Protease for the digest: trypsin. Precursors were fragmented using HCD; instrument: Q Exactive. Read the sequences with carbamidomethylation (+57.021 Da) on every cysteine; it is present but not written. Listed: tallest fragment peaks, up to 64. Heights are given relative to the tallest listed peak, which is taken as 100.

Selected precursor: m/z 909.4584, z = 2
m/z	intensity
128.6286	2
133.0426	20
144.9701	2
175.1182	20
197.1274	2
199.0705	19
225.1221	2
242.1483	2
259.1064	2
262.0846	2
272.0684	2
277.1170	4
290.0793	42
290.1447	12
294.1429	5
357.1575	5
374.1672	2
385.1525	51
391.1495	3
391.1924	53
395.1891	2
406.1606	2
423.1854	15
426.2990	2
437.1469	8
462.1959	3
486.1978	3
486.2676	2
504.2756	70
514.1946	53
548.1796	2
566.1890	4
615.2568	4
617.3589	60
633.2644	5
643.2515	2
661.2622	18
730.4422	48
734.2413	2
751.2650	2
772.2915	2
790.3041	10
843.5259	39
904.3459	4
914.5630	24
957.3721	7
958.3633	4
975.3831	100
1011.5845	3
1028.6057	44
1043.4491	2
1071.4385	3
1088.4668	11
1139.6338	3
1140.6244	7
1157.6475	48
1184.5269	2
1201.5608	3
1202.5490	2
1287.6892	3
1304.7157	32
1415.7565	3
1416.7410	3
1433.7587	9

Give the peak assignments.
133.0426 is immonium C(cam), 175.1182 is y1, 197.1274 is a2, 225.1221 is b2, 259.1064 is int(EF-18), 262.0846 is int(CE-28), 272.0684 is int(CE-18), 277.1170 is int(EF), 290.0793 is int(CE), 290.1447 is y2, 357.1575 is a3, 374.1672 is y3-17, 385.1525 is b3, 391.1924 is y3, 406.1606 is int(EFE), 437.1469 is int(CEF), 462.1959 is int(FENA), 486.1978 is a4, 486.2676 is y4-18, 504.2756 is y4, 514.1946 is b4, 566.1890 is int(CEFE), 617.3589 is y5, 633.2644 is a5, 643.2515 is b5-18, 661.2622 is b5, 730.4422 is y6, 772.2915 is b6-18, 790.3041 is b6, 843.5259 is y7, 904.3459 is b7, 914.5630 is y8, 957.3721 is b8-18, 958.3633 is b8-17, 975.3831 is b8, 1011.5845 is y9-17, 1028.6057 is y9, 1071.4385 is b9-17, 1088.4668 is b9, 1139.6338 is y10-18, 1140.6244 is y10-17, 1157.6475 is y10, 1184.5269 is b10-17, 1201.5608 is b10, 1287.6892 is y11-17, 1304.7157 is y11, 1415.7565 is y12-18, 1416.7410 is y12-17, 1433.7587 is y12

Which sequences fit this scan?
(pyro)-QICEFENALLLLTDR (prob. 99%)

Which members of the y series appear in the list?
y1, y2, y3, y4, y5, y6, y7, y8, y9, y10, y11 and y12.